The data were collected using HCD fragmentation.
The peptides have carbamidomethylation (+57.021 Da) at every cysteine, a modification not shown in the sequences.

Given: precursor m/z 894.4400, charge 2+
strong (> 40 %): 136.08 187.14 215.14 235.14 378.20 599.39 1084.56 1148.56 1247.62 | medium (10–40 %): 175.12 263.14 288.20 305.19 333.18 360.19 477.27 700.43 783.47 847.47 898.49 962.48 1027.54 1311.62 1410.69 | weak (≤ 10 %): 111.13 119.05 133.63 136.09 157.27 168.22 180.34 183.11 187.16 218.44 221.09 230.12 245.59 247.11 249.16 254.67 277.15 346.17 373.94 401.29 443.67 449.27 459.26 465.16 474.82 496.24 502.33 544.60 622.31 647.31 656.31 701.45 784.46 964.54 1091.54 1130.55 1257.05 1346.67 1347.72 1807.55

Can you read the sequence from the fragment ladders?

A precursor at m/z 894.4400 with charge 2+ means a neutral mass of 1786.865 Da.

y ions: C-terminus first, starting mass water plus a proton (19.018):
y1 175.12: +156.10 = R
y2 288.20: +113.08 = L/I
y3 401.29: +113.09 = L/I
y4 502.33: +101.04 = T
y5 599.39: +97.06 = P
y6 700.43: +101.04 = T
y7 847.47: +147.04 = M(+15.99)
y8 962.48: +115.01 = D
y9 1091.54: +129.06 = E
y10 1148.56: +57.02 = G
y11 1311.62: +163.06 = Y
y12 1410.69: +99.07 = V
Intact peptide (MH+) less the final y ion: 377.18 = an unread stretch

In the b series, reading runs from the N-terminus and begins at a proton (1.007):
b2 215.14: +214.13 = a gap, perhaps L/I + T
b3 378.20: +163.06 = Y
b4 477.27: +99.07 = V

Result: <214.13>YVYGEDM[+15.9949]TPTLLR, incomplete where a mass is shown. Read L as L or I.

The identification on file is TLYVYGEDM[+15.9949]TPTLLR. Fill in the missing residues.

214.13 Da is TL, whose residues add up to 214.132.
Its calculated mass is 1786.881 Da, and the precursor gives 1786.865.

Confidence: 0.90
Fragment assignments: 136.08 [immonium Y] | 175.12 [y1] | 187.14 [a2] | 215.14 [b2] | 221.09 [int(YG)] | 235.14 [int(YV-CO)] | 249.16 [int(LY-CO)] | 263.14 [int(YV)] | 277.15 [int(LY)] | 288.20 [y2] | 360.19 [b3-H2O] | 378.20 [b3] | 401.29 [y3] | 449.27 [a4] | 459.26 [b4-H2O] | 465.16 [int(YGED)] | 477.27 [b4] | 502.33 [y4] | 599.39 [y5] | 647.31 [y11-H2O++] | 656.31 [y11++] | 700.43 [y6] | 783.47 [y7-CH4SO] | 847.47 [y7] | 898.49 [y8-CH4SO] | 962.48 [y8] | 1027.54 [y9-CH4SO] | 1084.56 [y10-CH4SO] | 1091.54 [y9] | 1130.55 [y10-H2O] | 1148.56 [y10] | 1247.62 [y11-CH4SO] | 1311.62 [y11] | 1410.69 [y12]